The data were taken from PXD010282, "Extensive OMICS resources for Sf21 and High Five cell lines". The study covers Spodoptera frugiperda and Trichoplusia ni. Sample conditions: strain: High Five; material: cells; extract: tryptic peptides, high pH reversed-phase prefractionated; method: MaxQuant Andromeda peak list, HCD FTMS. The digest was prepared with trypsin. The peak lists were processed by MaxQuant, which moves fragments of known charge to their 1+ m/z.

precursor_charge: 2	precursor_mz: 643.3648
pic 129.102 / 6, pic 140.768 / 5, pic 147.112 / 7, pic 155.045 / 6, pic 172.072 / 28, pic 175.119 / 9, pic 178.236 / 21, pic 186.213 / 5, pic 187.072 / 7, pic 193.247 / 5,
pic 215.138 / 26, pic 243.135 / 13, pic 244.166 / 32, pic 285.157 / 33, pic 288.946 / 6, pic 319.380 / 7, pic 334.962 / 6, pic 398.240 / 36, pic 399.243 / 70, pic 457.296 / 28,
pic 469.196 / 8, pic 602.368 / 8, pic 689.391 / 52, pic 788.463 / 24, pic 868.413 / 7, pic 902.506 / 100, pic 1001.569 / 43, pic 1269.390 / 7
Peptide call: GNIVNVSSVAGLR
P(correct): 90%
Other possibilities: GNIVNVSSVAGIR 5%
PTMs: none
Elemental formula: C54H96N18O18
Calculated mass: 1284.7150 Da
Explained intensity: 50%
Order not fixed by the main ion series: G1-N2, S8-L12
Matched peaks, assuming the first:
ion	m/z
y9	902.506
y7	689.391
y10	1001.569
b3	285.157
b2	172.072
y8	788.463
y1	175.119
y6	602.368
b2-NH3	155.045